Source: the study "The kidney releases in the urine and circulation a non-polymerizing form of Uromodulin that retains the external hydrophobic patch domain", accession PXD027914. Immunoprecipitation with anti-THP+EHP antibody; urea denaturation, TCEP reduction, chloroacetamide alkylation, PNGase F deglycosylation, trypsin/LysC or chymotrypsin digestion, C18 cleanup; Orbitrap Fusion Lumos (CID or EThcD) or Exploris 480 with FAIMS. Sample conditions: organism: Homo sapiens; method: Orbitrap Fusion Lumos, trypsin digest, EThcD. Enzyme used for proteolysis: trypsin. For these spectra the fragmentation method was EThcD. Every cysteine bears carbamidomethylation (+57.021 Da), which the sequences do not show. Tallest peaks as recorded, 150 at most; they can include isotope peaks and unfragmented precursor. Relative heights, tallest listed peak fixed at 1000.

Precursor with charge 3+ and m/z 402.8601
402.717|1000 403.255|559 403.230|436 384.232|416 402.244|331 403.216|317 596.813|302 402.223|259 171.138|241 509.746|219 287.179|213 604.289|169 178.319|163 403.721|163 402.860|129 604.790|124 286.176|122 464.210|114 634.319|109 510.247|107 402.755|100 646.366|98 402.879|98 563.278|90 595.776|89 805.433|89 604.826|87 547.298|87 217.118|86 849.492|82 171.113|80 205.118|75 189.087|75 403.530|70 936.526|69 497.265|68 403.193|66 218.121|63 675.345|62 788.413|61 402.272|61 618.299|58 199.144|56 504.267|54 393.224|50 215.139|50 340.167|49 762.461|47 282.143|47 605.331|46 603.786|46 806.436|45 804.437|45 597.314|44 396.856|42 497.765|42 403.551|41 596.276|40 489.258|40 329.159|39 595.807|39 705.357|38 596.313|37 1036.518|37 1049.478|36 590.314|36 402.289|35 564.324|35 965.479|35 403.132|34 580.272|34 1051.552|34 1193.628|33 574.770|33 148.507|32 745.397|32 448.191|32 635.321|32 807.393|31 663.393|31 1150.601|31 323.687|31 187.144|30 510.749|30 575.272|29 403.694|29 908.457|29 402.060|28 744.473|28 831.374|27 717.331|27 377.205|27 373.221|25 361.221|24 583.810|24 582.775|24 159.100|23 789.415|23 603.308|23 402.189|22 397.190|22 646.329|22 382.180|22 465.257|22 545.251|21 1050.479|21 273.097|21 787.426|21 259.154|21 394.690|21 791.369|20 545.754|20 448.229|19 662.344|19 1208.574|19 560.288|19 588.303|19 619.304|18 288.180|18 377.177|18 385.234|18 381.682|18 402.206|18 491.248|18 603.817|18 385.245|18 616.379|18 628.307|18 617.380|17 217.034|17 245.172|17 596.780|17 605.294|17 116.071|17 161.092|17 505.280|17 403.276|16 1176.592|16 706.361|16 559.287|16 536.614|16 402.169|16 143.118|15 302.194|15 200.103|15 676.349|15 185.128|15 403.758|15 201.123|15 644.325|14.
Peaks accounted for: 393.22 is y3+, 644.33 is y5+, 807.39 is y6+, 509.75 is y8++, 340.17 is y8+++, 159.10 is z1+, 377.21 is z3+, 491.25 is z4+, 628.31 is z5+, 791.37 is z6+, 545.25 is z9++, 189.09 is b2+, 717.33 is c6+, 831.37 is c7+, 1049.48 is c9+, 489.26 is y4-H2O+, 161.09 is a2+, 396.86 is parent-H2O+++, 402.86 is parent+++, 603.79 is parent++, 397.19 is parent-H2O+++ isotope, 403.19 is parent+++ isotope, 510.25 is y8++ isotope, 510.75 is y8++ 2nd isotope, 545.75 is z9++ isotope, 1050.48 is c9+ isotope
Top candidate: TSPNYHNFAR [0.99]
Modified residues: none
Monoisotopic mass: 1205.5578 Da
Precursor mass error: +0.6 ppm
Explained intensity: 12%
Bonds covered: 7 of 9
Residues whose order the peaks leave open: P3-N4, F8-A9
Another precursor seems to contribute: RAGYVVVSSDR, 3+, precursor 403.55. Ions: 377.18 is y3+, 448.23 is b4+, 464.21 is y4+, 547.30 is b5+, 563.28 is y5+, 646.37 is b6+, 662.34 is y6+